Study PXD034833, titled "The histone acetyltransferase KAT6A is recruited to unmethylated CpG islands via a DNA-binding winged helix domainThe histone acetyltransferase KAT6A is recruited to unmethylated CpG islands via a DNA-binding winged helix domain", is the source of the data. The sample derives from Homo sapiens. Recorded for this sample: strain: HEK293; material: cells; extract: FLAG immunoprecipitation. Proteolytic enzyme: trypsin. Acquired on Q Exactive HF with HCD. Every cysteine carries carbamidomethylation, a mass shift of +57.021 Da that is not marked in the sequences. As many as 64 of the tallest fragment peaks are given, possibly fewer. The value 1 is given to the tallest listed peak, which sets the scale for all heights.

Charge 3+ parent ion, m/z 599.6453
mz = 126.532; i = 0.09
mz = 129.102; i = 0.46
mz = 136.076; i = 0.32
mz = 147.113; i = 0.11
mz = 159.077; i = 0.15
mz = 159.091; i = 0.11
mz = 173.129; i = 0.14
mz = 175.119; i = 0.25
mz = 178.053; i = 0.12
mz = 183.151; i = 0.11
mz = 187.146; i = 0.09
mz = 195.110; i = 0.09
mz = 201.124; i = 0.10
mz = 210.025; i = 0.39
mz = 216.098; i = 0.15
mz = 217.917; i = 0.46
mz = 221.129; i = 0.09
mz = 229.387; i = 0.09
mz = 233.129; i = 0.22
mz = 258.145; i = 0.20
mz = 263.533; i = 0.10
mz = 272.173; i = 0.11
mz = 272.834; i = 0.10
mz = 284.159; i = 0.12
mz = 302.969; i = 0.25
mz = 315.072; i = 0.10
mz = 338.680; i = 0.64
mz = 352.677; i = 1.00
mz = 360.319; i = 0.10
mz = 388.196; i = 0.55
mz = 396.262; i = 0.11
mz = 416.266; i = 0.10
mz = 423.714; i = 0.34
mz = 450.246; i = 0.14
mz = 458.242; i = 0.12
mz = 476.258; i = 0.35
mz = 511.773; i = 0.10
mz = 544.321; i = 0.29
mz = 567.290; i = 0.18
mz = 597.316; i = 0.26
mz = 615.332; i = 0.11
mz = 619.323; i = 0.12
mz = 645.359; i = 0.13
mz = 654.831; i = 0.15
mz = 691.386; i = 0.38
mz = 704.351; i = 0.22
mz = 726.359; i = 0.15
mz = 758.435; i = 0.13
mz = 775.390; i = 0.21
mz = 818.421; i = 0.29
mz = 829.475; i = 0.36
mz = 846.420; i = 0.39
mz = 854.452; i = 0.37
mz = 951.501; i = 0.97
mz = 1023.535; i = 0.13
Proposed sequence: [Gln->pyro-Glu]-QGLREHAAPYFQQLR [confident]
Modifications: cyclisation to pyroglutamate on the N-terminus; Precursor mass error: +1.3 ppm; Explained intensity: 47%; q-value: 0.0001; From protein: E1A-binding protein p400 (EP400, Q96L91); Residues: 1863-1877; Organism: Homo sapiens; Precursor neutral mass: 1795.914 Da; Order not shown by the fragments: Q1-E5, Q13-L14
Fragment annotation: 136.076 [Imm-Y] | 175.119 [y1] | 352.677 [b6(2+)] | 388.196 [b7(2+)] | 416.266 [y3] | 423.714 [b8(2+)] | 476.258 [y7(2+)] | 511.773 [y8(2+)] | 544.321 [y4] | 567.290 [b5] | 691.386 [y5] | 704.351 [b6] | 775.390 [b7] | 846.420 [b8] | 854.452 [y6] | 951.501 [y7]